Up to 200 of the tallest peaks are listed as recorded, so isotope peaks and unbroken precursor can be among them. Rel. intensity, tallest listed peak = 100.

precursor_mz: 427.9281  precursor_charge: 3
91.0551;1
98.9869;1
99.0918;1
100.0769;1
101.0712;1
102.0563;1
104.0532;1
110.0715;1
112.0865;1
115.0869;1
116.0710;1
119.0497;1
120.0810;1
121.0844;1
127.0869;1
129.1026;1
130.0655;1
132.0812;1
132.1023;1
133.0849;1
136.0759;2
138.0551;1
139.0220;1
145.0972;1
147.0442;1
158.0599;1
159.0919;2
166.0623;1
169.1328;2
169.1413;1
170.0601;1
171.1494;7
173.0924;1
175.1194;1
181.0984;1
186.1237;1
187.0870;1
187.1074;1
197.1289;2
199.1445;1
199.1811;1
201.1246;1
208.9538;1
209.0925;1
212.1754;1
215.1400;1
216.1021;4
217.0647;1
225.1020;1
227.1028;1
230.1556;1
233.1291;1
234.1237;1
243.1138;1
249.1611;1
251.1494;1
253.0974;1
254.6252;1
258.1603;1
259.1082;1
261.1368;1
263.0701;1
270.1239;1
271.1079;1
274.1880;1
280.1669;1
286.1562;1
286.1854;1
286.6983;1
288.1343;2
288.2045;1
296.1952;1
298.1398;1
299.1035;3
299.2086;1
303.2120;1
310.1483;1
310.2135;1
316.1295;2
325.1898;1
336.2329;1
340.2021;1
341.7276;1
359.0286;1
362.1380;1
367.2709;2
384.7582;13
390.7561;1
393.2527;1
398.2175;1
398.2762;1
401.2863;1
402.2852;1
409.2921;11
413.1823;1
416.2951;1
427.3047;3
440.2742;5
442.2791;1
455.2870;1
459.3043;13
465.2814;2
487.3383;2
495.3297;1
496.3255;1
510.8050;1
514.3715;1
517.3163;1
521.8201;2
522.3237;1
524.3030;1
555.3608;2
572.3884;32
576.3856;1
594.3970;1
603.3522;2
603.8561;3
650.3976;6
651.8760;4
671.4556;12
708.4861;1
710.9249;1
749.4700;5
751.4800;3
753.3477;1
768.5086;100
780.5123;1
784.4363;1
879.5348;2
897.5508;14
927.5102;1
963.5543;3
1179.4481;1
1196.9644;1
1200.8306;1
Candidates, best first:
* VVWEPVLGKVR: 0.99
Modified residues: none
Molecular formula: C61H100N16O14
Intensity explained: 72%
Bonds covered: 9 of 10
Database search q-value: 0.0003
Source protein: Collagen alpha-1(XII) chain (Col12a1, Q60847)
Observed mass: 1280.762 Da
Peptide ends: one end was not made by the enzyme
Peak annotations: y_7 768.5086; y_5 572.3884; y_8 897.5508; y_4 459.3043; y_7++ 384.7582; y_6 671.4556; a_2 171.1494; y_8-H2O++ 440.2742; y_7-NH3 751.4800; int(WE) 316.1295; int(PV) 197.1289; int(PV-CO) 169.1328; int(WE-CO) 288.1343; imm(W) 159.0919; y_5-NH3 555.3608; y_8-H2O 879.5348; y_1 175.1194; b_2 199.1445; int(VW) 286.1562; y_3 402.2852; int(VW-CO) 258.1603; y_5++ 286.6983; int(PVL) 310.2135; y_6++ 336.2329; int(PVLGKV) 594.3970; y_2 274.1880; int(PVLGK) 495.3297; y_4-NH3 442.2791; int(EP-H2O) 209.0925; int(VLGK) 398.2762; int(WEP) 413.1823; int(GK) 186.1237; int(LGK) 299.2086; y_4++ 230.1556; int(EP) 227.1028; imm(E) 102.0563; imm(R-NH3) 112.0865

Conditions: organism=Mus musculus. Sample details: strain: CBB6F1; material: mandible (dentary); genotype: wild type; treatment: post-mortem at 21 °C; time: 24 h post-mortem. Digestion of the proteins employed trypsin. Instrument used: Q Exactive.